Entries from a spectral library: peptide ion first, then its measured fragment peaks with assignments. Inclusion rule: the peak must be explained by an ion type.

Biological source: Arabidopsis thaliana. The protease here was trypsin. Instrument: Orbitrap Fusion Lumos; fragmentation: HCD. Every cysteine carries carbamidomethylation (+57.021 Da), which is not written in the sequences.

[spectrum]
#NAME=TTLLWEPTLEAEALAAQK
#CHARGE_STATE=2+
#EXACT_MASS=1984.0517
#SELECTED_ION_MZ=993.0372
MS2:
159.092/68 imm W
185.092/26 b2-18
203.103/13 b2
258.146/12 y2-17
272.125/13 AEA internal
298.177/86 b3-18
312.194/10 PTL internal
316.188/35 b3
346.211/10 y3
417.246/19 y4
429.211/11 LWE internal
429.274/18 b4
441.237/14 EPTL internal
512.268/14 PTLEA internal
530.330/15 y5
542.297/11 LLWE internal
601.368/18 y6
615.346/12 b5
641.316/12 PTLEAE internal
730.407/11 y7
744.385/16 b6
801.446/13 y8
930.493/16 y9
984.510/10 parent-17^2
1144.618/12 y11
1241.676/100 y12
1370.717/29 y13
1556.796/18 y14
P(correct): 99%